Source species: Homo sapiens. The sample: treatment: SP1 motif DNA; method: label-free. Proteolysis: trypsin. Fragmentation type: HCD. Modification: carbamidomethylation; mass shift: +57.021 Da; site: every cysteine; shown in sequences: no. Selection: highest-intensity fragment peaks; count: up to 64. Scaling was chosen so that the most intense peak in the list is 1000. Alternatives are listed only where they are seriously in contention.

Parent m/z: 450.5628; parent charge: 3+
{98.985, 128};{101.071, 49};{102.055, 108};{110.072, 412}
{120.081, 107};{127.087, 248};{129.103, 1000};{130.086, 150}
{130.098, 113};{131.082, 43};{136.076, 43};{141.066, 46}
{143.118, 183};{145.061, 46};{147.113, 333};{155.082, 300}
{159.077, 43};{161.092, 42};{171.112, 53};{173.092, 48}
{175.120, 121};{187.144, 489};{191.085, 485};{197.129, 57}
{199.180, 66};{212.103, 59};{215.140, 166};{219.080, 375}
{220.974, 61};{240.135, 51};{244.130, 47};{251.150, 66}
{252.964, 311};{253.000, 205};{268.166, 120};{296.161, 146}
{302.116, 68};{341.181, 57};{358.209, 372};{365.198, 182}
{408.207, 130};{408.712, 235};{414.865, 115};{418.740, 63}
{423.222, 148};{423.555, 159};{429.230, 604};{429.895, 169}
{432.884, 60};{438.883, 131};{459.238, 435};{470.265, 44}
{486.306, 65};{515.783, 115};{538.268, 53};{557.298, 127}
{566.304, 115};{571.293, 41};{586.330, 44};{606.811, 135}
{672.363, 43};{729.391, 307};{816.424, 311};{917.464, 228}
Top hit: M[Oxidation]ATLTSGGEKPNK [99%]
Modifications: oxidation on M1 | Calculated mass: 1348.6657 Da | Error: +0.7 ppm | Share of listed intensity explained: 57% | From protein: G patch domain-containing protein 4 (GPATCH4, Q5T3I0) | Protein positions: 112-124 | Species: Homo sapiens | Precursor neutral mass: 1348.667 Da | Order not fixed by the main ion series: M1-A2, G8-E9
Annotated peaks:
- y1-H2O, 129.103
- parent-CH4SO^3, 429.230
- a2, 191.085
- y9^2, 459.238
- b2, 219.080
- y3, 358.209
- y1, 147.113
- y8, 816.424
- y7, 729.391
- b2-CH4SO, 155.082
- y8^2, 408.712
- y9, 917.464
- y7^2, 365.198
- y1-NH3, 130.086
- y11-H2O^2, 557.298
- y11^2, 566.304
- y10^2, 515.783
- imm. E, 102.055
- b3-H2O, 302.116
- y4, 486.306
- y3-NH3, 341.181
- y2-NH3, 244.130
- b5-CH4SO, 470.265
- y6, 672.363
- y2^2, 131.082